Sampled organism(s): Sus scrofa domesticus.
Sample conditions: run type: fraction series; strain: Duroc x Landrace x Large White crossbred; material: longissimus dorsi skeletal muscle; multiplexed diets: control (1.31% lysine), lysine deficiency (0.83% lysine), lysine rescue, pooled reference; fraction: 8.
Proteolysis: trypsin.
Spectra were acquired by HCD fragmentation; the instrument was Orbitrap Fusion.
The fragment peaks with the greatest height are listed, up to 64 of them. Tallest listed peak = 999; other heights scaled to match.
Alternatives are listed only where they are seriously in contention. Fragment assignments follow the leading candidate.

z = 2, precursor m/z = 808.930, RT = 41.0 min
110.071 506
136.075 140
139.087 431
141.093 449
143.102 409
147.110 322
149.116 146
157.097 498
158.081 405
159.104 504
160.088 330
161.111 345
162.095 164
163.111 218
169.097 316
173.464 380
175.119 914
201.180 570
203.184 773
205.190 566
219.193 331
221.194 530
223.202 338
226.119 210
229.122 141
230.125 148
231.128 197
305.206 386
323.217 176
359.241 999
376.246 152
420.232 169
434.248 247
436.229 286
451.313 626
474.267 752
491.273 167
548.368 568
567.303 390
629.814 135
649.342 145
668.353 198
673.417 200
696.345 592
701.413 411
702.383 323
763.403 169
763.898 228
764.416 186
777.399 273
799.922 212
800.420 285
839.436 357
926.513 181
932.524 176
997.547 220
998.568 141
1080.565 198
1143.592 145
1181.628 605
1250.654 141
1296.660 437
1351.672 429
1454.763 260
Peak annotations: nothing assigned
Proposed peptide: unidentified
Neutral mass: 1615.845 Da